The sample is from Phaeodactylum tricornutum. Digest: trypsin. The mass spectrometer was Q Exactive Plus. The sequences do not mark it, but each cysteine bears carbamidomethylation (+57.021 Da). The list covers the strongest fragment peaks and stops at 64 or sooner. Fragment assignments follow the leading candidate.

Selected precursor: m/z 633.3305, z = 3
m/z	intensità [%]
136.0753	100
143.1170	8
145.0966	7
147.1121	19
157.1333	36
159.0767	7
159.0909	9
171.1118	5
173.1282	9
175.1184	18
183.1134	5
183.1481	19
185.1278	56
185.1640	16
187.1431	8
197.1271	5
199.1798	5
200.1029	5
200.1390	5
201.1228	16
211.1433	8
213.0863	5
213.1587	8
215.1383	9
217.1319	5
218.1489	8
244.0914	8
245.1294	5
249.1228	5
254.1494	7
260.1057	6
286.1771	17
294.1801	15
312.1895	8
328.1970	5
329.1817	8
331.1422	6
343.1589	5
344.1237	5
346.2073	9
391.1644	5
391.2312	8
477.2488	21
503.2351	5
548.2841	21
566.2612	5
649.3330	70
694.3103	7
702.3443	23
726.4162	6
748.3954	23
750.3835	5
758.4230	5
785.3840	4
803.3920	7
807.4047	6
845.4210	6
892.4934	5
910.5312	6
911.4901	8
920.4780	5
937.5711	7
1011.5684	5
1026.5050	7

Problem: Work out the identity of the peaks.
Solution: imm. Y 136.0753, y6 649.3330, b2 185.1278, a2 157.1333, y7 748.3954, int PLTFQD 702.3443, y4 477.2488, y5 548.2841, y1 147.1121, int PL-CO 183.1481, b3 286.1771, y2-NH3 201.1228, int LTP-H2O 294.1801, int LT 215.1383, y3 346.2073, y2 218.1489, int LTP 312.1895, int QD 244.0914, y3-NH3 329.1817, int LT-CO 187.1431, int PL 211.1433, int AMQ 331.1422, b7-H2O 726.4162, int MQ 260.1057, int LT-H2O 197.1271, y3-H2O 328.1970, int TF 249.1228, y2-H2O 200.1390, int QA 200.1029

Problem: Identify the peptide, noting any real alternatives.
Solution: ALTPLTFQDYVTAMQAK [0.99]

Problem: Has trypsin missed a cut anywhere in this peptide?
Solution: Missed cleavages: none.

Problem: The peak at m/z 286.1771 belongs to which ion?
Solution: The peak at m/z 286.1771 is assigned to b3, which represents the first 3 residues (ALT), charge 1+.

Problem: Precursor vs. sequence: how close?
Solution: Against the calculated m/z of 633.3291, the error is +2.2 ppm.